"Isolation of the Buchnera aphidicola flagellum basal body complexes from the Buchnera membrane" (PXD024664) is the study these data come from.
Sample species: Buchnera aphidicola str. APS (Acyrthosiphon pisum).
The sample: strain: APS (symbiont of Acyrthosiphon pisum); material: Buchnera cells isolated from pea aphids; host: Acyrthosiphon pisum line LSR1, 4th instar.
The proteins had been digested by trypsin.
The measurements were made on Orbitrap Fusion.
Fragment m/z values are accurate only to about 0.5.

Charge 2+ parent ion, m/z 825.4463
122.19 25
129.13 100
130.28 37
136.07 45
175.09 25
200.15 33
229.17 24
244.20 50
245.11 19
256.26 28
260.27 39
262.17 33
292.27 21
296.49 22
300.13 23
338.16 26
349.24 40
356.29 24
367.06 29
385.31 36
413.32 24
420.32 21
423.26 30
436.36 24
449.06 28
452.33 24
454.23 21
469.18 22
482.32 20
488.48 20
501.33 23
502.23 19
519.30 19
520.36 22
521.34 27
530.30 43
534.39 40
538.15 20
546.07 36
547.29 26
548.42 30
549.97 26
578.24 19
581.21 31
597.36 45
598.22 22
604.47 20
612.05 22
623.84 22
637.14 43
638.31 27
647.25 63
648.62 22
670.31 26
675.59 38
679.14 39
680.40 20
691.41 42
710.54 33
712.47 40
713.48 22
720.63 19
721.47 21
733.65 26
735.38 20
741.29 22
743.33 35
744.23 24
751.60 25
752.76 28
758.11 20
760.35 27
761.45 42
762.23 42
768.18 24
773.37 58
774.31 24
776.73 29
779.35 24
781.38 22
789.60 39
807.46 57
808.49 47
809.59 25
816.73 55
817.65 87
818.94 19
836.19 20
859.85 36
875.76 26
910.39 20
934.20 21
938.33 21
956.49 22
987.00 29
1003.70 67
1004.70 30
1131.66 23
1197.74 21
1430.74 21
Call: KGGLYKDQIINASDK 99%
Formula: C72H120N20O24 | Theoretical neutral mass: 1648.8784 Da | Precursor error: -0.2 ppm | Intensity explained: 21% | Source protein: Transaldolase (tal, P57194) | Residues: 61-75 | Precursor neutral mass: 1648.878 Da
Explained peaks: {"262.17": "y2", "349.24": "y3", "420.32": "y4", "534.39": "y5", "760.35": "y7", "1131.66": "y10", "761.45": "y14++", "356.29": "b4", "519.30": "b5", "129.13": "y1-H2O", "338.16": "b4-H2O", "501.33": "b5-H2O", "647.25": "y6 or b6", "1003.70": "y9 or b9", "816.73": "prec-H2O++", "136.07": "Imm-Y"}